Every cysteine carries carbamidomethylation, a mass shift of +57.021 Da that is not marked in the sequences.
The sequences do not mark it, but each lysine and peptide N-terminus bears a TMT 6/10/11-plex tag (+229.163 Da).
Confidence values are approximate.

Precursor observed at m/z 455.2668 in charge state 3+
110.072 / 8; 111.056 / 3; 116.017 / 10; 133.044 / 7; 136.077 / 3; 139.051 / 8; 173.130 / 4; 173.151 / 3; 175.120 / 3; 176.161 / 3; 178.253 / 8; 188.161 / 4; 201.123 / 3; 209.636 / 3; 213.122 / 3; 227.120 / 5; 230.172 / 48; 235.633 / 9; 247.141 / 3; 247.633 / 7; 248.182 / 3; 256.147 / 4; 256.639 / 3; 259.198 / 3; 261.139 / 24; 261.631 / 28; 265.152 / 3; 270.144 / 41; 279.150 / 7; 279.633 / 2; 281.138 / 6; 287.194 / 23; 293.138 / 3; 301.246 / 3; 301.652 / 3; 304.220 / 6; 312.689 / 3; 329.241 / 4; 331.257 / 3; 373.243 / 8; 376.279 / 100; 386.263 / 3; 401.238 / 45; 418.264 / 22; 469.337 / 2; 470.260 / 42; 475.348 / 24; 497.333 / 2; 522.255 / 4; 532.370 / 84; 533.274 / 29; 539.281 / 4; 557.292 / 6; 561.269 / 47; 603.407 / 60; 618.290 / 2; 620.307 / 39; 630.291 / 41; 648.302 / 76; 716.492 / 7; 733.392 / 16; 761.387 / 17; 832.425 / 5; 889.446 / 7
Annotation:
y1+: 376.28
y2+: 475.35
y3+: 532.37
y4+: 603.41
y5+: 716.49
b1+: 287.19
b2+: 401.24
b3+: 561.27
b4+: 648.30
b5+: 761.39
b6+: 832.43
b7+: 889.45
b4-H2O+: 630.29
a1+: 259.20
a2+: 373.24
a3+: 533.27
a4+: 620.31
a5+: 733.39
internal-SL-CO: 173.13
internal-SL: 201.12
immonium C(cam): 133.04
tag ion: 230.17
Hits:
1) GNCSLAGVK | 99%
Modifications: only the fixed ones
Calculated monoisotopic mass: 1362.7695 Da
Precursor mass error: +6.6 ppm
Cleavages seen: 8 of 8
Stretches of unproven order: none

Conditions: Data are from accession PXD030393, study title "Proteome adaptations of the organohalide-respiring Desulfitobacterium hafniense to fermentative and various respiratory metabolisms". The material is from Desulfitobacterium hafniense DCB-2. The sample: strain: DCB-2; material: cells; extract: OFF-Gel peptide fraction; fraction: 12. Digestion enzyme: trypsin. Instrument and fragmentation method: Orbitrap Fusion Lumos, HCD.